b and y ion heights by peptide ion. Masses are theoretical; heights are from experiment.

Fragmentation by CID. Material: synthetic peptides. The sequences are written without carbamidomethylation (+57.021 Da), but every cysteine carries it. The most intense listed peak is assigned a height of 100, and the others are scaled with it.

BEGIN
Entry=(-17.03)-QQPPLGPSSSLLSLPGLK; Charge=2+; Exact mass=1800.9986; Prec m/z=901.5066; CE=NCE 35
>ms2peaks
337.15 : 1 = b3
414.27 : 26 = y4
527.36 : 7 = y5
547.29 : 5 = b5
551.33 : 2 = y11++
604.31 : 6 = b6
614.39 : 13 = y6
628.37 : 1 = y13++
684.91 : 4 = y14++
701.36 : 2 = b7
727.47 : 5 = y7
733.43 : 5 = y15++
781.96 : 100 = y16++
788.39 : 6 = b8
840.56 : 4 = y8
845.99 : 4 = y17++
875.43 : 3 = b9
927.59 : 4 = y9
962.46 : 1 = b10
1014.62 : 3 = y10
1075.54 : 4 = b11
1188.63 : 12 = b12
1198.70 : 8 = y12
1255.73 : 16 = y13
1275.66 : 4 = b13
1368.81 : 1 = y14
1388.74 : 6 = b14
1655.90 : 2 = b17
END

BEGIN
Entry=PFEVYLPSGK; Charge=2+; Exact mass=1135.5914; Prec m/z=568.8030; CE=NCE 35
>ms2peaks
245.13 : 32 = b2
291.17 : 2 = y3
374.17 : 37 = b3
388.22 : 38 = y4
446.74 : 2 = y8++
473.24 : 31 = b4
501.30 : 23 = y5
520.28 : 2 = y9++
636.30 : 14 = b5
664.37 : 70 = y6
749.39 : 21 = b6
763.43 : 50 = y7
846.44 : 1 = b7
892.48 : 100 = y8
990.49 : 1 = b9
1039.55 : 17 = y9
END

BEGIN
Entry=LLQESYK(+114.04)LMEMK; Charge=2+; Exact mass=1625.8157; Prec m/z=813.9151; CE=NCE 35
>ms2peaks
278.15 : 30 = y2
355.23 : 16 = b3
407.20 : 29 = y3
447.23 : 1 = y6++
484.28 : 14 = b4
488.76 : 1 = b7++
528.76 : 3 = y7++
538.24 : 67 = y4
545.30 : 2 = b8++
571.31 : 8 = b5
572.28 : 12 = y8++
636.80 : 3 = y9++
651.32 : 87 = y5
700.83 : 61 = y10++
734.37 : 15 = b6
740.86 : 5 = b11++
757.37 : 64 = y11++
893.46 : 65 = y6
976.51 : 34 = b7
1056.52 : 58 = y7
1089.59 : 36 = b8
1143.55 : 100 = y8
1220.63 : 50 = b9
1272.60 : 75 = y9
1349.68 : 37 = b10
1400.65 : 24 = y10
1480.72 : 19 = b11
END

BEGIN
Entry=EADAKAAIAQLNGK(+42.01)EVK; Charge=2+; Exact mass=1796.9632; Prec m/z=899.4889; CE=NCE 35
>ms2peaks
316.11 : 2 = b3
375.22 : 3 = y3
387.15 : 4 = b4
479.27 : 3 = y8++
515.25 : 10 = b5
541.80 : 2 = b11++
545.33 : 3 = y4
571.33 : 2 = y10++
586.28 : 24 = b6
602.35 : 12 = y5
606.85 : 1 = y11++
642.37 : 2 = y12++
657.32 : 17 = b7
706.42 : 16 = y13++
712.38 : 2 = b14++
716.39 : 30 = y6
741.94 : 71 = y14++
770.40 : 35 = b8
776.90 : 5 = b15++
799.45 : 10 = y15++
826.44 : 4 = b16++
829.48 : 26 = y7
834.97 : 10 = y16++
841.44 : 21 = b9
957.54 : 28 = y8
969.50 : 7 = b10
1028.57 : 100 = y9
1082.58 : 14 = b11
1141.66 : 52 = y10
1196.63 : 10 = b12
1212.69 : 54 = y11
1253.65 : 2 = b13
1283.73 : 63 = y12
1411.83 : 4 = y13
1423.75 : 6 = b14
1482.86 : 1 = y14
1552.80 : 8 = b15
1651.86 : 4 = b16
END

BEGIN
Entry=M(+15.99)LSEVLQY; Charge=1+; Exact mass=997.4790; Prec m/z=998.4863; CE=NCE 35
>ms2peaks
310.14 : 2 = y2
348.16 : 2 = b3
423.22 : 4 = y3
477.20 : 12 = b4
522.29 : 6 = y4
576.27 : 54 = b5
651.33 : 4 = y5
689.35 : 68 = b6
738.37 : 7 = y6
817.41 : 100 = b7
END

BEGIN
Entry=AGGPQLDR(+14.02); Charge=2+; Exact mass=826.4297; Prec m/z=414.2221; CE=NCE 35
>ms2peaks
129.07 : 1 = b2
186.09 : 2 = b3
189.13 : 9 = y1
273.16 : 1 = y4++
283.14 : 2 = b4
304.16 : 18 = y2
321.68 : 57 = y5++
350.19 : 100 = y6++
378.70 : 24 = y7++
417.25 : 3 = y3
524.28 : 7 = b6
545.30 : 5 = y4
639.31 : 4 = b7
642.36 : 6 = y5
699.38 : 5 = y6
756.40 : 2 = y7
END

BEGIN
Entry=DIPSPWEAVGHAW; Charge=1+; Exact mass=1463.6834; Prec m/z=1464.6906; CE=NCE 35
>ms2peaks
470.21 : 2 = y4
569.28 : 5 = y5
640.32 : 9 = y6
769.36 : 4 = y7
825.38 : 1 = b7
896.41 : 3 = b8
955.44 : 2 = y8
995.48 : 10 = b9
1052.50 : 33 = b10
1139.53 : 5 = y10
1189.56 : 61 = b11
1236.58 : 69 = y11
1260.60 : 100 = b12
1349.66 : 58 = y12
END

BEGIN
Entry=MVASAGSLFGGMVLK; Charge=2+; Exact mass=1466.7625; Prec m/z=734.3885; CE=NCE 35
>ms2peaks
231.12 : 7 = b2
260.20 : 8 = y2
302.15 : 12 = b3
359.27 : 15 = y3
376.21 : 3 = y7++
389.19 : 10 = b4
432.75 : 4 = y8++
460.22 : 14 = b5
476.27 : 3 = y9++
490.31 : 12 = y4
504.78 : 7 = y10++
517.24 : 7 = b6
540.30 : 8 = y11++
547.33 : 21 = y5
583.82 : 7 = y12++
604.28 : 69 = b7
619.33 : 36 = y13++
668.87 : 14 = y14++
717.36 : 54 = b8
751.42 : 74 = y7
864.43 : 43 = b9
921.45 : 14 = b10
951.53 : 26 = y9
978.47 : 11 = b11
1008.55 : 100 = y10
1079.59 : 28 = y11
1109.51 : 14 = b12
1166.62 : 25 = y12
1208.58 : 18 = b13
1237.66 : 33 = y13
1321.66 : 22 = b14
1336.73 : 1 = y14
END